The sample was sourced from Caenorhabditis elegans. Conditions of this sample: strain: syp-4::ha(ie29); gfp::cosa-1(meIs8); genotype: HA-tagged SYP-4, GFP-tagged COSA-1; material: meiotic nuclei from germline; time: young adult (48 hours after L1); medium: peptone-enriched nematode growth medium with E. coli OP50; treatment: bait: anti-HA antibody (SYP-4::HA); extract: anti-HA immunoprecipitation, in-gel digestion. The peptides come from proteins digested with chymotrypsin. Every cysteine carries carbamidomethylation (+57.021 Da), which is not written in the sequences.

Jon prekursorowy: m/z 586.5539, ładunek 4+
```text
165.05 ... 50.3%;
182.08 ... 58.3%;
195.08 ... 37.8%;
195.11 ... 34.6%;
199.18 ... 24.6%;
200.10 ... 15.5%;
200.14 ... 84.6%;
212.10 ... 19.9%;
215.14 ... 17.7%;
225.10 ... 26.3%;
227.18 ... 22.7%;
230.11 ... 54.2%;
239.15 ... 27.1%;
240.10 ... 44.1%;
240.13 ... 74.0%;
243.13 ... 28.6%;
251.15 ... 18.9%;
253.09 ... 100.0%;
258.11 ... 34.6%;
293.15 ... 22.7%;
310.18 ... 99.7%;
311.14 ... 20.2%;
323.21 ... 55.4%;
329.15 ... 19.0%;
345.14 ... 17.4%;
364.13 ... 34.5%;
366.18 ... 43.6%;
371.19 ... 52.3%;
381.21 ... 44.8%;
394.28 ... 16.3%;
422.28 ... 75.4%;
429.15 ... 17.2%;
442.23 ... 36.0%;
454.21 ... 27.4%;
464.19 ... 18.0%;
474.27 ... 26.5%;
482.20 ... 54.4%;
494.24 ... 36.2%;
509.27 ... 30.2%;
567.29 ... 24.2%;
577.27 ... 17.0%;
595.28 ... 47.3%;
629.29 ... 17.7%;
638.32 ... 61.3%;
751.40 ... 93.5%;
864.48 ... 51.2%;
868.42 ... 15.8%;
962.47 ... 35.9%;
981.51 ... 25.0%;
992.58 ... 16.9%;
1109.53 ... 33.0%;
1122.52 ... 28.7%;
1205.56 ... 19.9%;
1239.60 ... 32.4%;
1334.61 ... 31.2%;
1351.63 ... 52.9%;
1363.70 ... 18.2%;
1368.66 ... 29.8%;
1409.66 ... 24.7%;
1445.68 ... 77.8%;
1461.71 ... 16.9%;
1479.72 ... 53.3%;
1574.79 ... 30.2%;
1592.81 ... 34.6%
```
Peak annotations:
| m/z | ion |
|---|---|
| 182.08 | y1 +Y |
| 310.18 | y2 +K |
| 381.21 | y3 +A |
| 509.27 | y4 +Q |
| 638.32 | y5 +E |
| 751.40 | y6 +I |
| 864.48 | y7 +I |
| 992.58 | y8 +K |
| 230.11 | b2 +TQ |
| 345.14 | b3 +D |
| 482.20 | b4 +H |
| 595.28 | b5 +L |
| 1109.53 | b9 |
| 1351.63 | b11 +NQ |
| 1479.72 | b12 +K |
| 1592.81 | b13 +I |
| 293.15 | y2-NH3 |
| 212.10 | b2-H2O |
| 464.19 | b4-H2O |
| 577.27 | b5-H2O |
| 962.47 | b8-H2O |
| 1205.56 | b10-H2O |
| 1334.61 | b11-NH3 |
| 1461.71 | b12-H2O |
| 1574.79 | b13-H2O |
| 454.21 | a4 |
| 567.29 | a5 |
| 199.18 | internal II-CO |
| 200.10 | internal QA |
| 200.14 | internal AK |
| 215.14 | internal IE-CO |
| 225.10 | internal DH-CO |
| 227.18 | internal II |
| 240.10 | internal EQ-H2O |
| 243.13 | internal IE |
| 251.15 | internal HL |
| 253.09 | internal DH |
| 258.11 | internal EQ |
| 311.14 | internal EQA-H2O |
| 329.15 | internal EQA |
| 366.18 | internal DHL |
| 371.19 | internal IEQ |
| 442.23 | internal IEQA |
| 494.24 | internal QDHL |
Sequence: TQDHLQKEENQKIIEQAKY (99%)
Chemical formula: C101H163N29O35
Matched intensity: 70%
Bonds covered: 13 of 18
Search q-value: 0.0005
Source protein: Adenosine kinase (adk-1, Q93934)
Location: 144-162
Organism: Caenorhabditis elegans
Observed mass: 2342.186 Da
Residues the ladder does not order: T1-Q2, Q6-E9, N10-Q11